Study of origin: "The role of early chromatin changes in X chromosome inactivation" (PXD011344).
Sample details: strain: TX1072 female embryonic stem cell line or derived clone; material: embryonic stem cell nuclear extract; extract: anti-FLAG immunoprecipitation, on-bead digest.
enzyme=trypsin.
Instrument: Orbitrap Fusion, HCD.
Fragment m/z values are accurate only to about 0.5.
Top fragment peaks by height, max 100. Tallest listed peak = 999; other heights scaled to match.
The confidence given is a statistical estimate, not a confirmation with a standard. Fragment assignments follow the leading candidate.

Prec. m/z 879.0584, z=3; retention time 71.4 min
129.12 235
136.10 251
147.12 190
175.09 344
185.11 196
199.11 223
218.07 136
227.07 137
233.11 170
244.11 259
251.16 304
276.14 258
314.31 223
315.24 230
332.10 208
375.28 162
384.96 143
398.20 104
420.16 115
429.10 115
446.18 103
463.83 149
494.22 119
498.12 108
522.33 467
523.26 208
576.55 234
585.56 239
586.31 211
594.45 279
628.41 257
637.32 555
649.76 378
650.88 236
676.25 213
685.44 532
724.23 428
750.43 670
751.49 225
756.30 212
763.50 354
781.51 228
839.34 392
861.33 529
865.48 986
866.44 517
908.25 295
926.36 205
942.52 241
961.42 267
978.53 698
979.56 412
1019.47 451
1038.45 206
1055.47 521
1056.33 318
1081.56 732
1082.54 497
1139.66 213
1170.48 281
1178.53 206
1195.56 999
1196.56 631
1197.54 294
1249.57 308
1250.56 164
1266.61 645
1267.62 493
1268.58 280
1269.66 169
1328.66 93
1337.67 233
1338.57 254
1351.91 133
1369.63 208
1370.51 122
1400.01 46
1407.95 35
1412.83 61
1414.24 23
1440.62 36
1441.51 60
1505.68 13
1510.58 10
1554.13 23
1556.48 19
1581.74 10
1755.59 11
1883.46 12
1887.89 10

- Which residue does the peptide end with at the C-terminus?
  Arginine, i.e. R.

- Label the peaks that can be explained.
  175.09 y1 +R, 276.14 y2 +T, 375.28 y3 +V, 522.33 y4 +F, 637.32 y5 +D, 750.43 y6 +L, 865.48 y7 +D, 978.53 y8 +L, 1081.56 y9 +C, 1195.56 y10 +N, 1266.61 y11 +A, 1337.67 y12 +A, 251.16 b2 +LH, 494.22 b5 +GAD, 724.23 b7 +TE, 839.34 b8 +D, 420.16 b8(2+), 926.36 b9 +S, 463.83 b9(2+), 1055.47 b10 +E, 1170.48 b11 +D, 649.76 b12(2+) +Q, 1369.63 b13 +A, 685.44 b13(2+), 1440.62 b14 +A, 961.42 y8-NH3, 1178.53 y10-NH3, 1249.57 y11-NH3, 233.11 b2-H2O, 676.25 b13-H2O(2+), 523.26 y4 isotope, 751.49 y6 isotope, 866.44 y7 isotope, 979.56 y8 isotope, 1056.33 b10 isotope, 1082.54 y9 isotope, 1196.56 y10 isotope, 1250.56 y11-NH3 isotope, 1267.62 y11 isotope, 1370.51 b13 isotope

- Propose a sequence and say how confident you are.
  LHGADTEDSEDQAANCLDLDFVTR (99%)

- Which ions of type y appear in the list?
  y1, y2, y3, y4, y5, y6, y7, y8, y9, y10, y11 and y12.

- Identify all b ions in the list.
  b2, b5, b7, b8, b9, b10, b11, b12, b13 and b14.

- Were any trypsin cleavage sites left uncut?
  No missed cleavages.

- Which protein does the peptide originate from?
  Myb-binding protein 1A (Mybbp1a, Q7TPV4), residues 948 to 971.